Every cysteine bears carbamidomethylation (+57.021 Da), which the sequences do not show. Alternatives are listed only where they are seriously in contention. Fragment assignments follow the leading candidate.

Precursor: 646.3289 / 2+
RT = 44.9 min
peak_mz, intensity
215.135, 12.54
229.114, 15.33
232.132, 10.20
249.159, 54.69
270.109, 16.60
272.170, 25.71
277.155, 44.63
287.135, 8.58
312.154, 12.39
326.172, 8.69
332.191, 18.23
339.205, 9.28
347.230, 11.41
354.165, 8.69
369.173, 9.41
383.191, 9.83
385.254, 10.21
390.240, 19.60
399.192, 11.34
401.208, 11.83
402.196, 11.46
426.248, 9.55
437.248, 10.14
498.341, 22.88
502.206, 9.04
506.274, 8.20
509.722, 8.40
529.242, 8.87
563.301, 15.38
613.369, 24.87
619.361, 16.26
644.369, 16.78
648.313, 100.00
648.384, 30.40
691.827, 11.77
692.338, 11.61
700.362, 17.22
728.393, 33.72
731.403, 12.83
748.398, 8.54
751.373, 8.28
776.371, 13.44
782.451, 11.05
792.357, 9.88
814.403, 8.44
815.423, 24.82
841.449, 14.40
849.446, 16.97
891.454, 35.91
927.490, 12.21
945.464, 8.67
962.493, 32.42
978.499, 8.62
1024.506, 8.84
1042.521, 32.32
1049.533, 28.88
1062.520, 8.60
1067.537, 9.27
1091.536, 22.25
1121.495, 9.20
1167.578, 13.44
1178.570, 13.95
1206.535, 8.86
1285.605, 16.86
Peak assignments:
| m/z | ion |
|---|---|
| 272.170 | y2 |
| 385.254 | y3 |
| 498.341 | y4 |
| 613.369 | y5 |
| 728.393 | y6 |
| 891.454 | y7 |
| 962.493 | y8 |
| 1091.536 | y9 |
| 1178.570 | y10 |
| 401.208 | b4 |
| 945.464 | y8-NH3 |
| 312.154 | b3-H2O |
| 383.191 | b4-H2O |
Peptide matches: {"LSEAYDDIIPR": "99%"}
Modified residues: none
Molecular formula: C57H90N14O20
Matched intensity: 24%
Observed mass: 1290.643 Da

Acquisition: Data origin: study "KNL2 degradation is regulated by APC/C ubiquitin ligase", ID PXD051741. Source organism: Arabidopsis thaliana. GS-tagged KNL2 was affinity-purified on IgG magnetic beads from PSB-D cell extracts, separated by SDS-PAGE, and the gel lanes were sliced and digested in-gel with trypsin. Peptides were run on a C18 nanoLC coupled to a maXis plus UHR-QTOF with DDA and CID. Sample details: extract: IgG bead affinity purification, in-gel tryptic digest. Digestion enzyme: trypsin. Measurements were performed with maXis as the instrument.